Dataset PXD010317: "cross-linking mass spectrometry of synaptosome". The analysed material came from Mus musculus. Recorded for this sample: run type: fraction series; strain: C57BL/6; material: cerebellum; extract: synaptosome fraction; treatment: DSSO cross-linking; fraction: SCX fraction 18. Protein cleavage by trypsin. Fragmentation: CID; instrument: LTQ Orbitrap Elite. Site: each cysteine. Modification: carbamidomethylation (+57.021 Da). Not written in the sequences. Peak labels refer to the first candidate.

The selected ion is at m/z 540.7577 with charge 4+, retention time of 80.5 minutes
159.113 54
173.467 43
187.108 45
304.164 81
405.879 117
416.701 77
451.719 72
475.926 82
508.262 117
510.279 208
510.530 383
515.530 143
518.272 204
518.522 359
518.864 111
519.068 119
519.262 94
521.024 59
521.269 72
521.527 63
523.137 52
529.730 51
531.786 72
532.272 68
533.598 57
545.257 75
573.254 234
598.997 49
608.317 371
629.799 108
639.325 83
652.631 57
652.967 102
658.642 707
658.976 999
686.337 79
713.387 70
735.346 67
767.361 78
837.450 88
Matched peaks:
y7	735.346
y11++	573.254
y12++	629.799
y13++	686.337
y18+++	658.642
b2	187.108
b5	545.257
b8++	451.719
b9++	508.262
a2	159.113
y18+++ iso1	658.976
Hits:
1. SVDKDPM[Oxidation]LLSGT[Formyl]HVMEGSGR: 0.20
2. SVDKDPM[Oxidation]LLS[Formyl]GTHVMEGSGR: 0.15
3. anything else: 0.65
The peaks do not settle the modification site.
Neutral mass: 2159.002 Da